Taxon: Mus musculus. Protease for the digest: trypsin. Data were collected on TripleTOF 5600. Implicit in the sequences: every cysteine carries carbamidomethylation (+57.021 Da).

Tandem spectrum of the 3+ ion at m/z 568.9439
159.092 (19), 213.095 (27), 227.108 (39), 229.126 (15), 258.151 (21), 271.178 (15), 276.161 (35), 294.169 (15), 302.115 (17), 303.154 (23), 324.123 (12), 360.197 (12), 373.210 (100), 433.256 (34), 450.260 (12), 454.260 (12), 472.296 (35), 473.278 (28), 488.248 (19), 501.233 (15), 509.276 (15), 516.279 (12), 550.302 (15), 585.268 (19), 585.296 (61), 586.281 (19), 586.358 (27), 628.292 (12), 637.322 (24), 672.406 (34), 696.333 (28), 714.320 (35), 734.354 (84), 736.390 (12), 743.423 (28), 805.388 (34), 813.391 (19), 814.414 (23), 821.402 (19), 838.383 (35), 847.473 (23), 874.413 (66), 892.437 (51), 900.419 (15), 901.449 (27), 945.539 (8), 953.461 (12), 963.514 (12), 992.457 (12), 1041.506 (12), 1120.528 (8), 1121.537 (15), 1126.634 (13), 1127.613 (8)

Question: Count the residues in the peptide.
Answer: Number of residues: 14.

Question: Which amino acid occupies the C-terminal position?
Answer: K = lysine.

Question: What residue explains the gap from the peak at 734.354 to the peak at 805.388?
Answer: The spacing of 71.034 matches alanine (A), whose residue mass is 71.037.

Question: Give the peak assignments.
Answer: 276.161 y2, 373.210 y3, 585.296 y5, 714.320 y6, 813.391 y7, 900.419 y8, 433.256 b3, 734.354 b5, 805.388 b6, 892.437 b7, 1120.528 b9, 696.333 y6-H2O, 953.461 y9-H2O, 874.413 b7-H2O, 159.092 immonium W

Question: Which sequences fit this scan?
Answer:
1. RYLWDASVEPDPEK, 99%